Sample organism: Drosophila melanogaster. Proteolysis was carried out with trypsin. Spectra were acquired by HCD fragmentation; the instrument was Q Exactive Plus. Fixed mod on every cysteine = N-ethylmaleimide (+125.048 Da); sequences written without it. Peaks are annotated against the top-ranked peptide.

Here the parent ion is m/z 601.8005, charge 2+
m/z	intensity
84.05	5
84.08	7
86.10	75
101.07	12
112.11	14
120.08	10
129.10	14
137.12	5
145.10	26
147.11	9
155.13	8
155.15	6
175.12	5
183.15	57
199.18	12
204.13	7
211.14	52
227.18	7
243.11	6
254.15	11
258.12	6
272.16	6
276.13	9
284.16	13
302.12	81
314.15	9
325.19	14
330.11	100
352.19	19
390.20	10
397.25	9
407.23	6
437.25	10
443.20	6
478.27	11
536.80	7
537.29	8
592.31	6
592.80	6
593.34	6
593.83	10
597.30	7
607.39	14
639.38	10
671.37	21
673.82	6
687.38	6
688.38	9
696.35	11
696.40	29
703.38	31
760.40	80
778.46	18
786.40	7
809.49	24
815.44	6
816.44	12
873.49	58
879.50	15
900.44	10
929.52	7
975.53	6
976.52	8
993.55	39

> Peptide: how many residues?
The peptide is 10 residues long.

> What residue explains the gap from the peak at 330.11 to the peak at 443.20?
Difference 113.09, in line with leucine or isoleucine (L/I) (residue mass 113.08).

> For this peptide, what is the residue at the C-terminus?
Lysine, i.e. K.

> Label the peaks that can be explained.
147.11 (y(1)); 407.23 (y(3)); 478.27 (y(4)); 703.38 (y(6)); 352.19 (y(6)^2+); 760.40 (y(7)); 873.49 (y(8)); 437.25 (y(8)^2+); 330.11 (b(2)); 443.20 (b(3)); 129.10 (y(1)-H2O); 639.38 (y(6)-CH4SO); 696.40 (y(7)-CH4SO); 809.49 (y(8)-CH4SO); 302.12 (a(2)); 84.05 (imm(Q-NH3)); 84.08 (imm(K-NH3)); 86.10 (imm(L/I)); 101.07 (imm(Q))

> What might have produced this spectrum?
TCLGPQAM[+15.9949]LK
Probability correct: 0.99

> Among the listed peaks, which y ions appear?
y1, y3, y4, y6, y7 and y8.

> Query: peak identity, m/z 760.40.
Peak m/z 760.40 -> y(7): the last 7 residues (GPQAMLK), charge 1+.

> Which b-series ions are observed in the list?
b2 and b3.